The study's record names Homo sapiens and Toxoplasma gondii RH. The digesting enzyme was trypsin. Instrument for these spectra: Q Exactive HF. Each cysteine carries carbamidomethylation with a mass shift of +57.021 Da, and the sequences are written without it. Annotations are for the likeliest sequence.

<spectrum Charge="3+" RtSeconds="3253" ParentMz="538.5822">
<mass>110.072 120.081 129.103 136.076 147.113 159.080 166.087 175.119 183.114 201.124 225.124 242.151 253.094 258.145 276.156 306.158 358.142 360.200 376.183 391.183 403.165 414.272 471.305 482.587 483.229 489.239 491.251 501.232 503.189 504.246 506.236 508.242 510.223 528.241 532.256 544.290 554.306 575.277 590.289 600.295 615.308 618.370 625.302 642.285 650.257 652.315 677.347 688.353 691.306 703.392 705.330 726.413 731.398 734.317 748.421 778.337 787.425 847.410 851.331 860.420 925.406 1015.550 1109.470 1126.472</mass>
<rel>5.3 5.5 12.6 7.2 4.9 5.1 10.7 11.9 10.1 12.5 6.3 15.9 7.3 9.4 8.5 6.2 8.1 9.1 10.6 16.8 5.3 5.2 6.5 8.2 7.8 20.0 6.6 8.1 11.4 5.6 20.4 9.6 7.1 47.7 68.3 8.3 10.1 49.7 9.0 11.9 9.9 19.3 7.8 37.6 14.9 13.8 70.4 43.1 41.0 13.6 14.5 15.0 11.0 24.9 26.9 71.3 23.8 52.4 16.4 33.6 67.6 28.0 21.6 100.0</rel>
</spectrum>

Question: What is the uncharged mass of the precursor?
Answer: Result 1612.725 Da; calc: (m/z − 1.00728) × 3.

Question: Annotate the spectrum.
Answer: {"y1": 147.11, "y2": 276.16, "y3": 391.18, "y4": 528.24, "y5": 691.31, "y6": 778.34, "y7": 925.41, "y9": 1126.47, "b2": 242.15, "b12²⁺": 734.32, "y1-H2O": 129.10, "y2-H2O": 258.15, "y9-NH3": 1109.47, "b2-NH3": 225.12, "int(SYHD)": 503.19, "imm H": 110.07, "imm F": 120.08, "imm Y": 136.08}

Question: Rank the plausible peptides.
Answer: IQVM[Oxidation]SNFSYHDEK
P(correct): 0.99
Alternatives: none

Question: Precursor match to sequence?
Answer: The computed m/z is 538.5803; the error is therefore +3.5 ppm.

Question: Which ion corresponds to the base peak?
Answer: m/z 1126.472 corresponds to y9, i.e. the last 9 residues (SNFSYHDEK), charge 1+.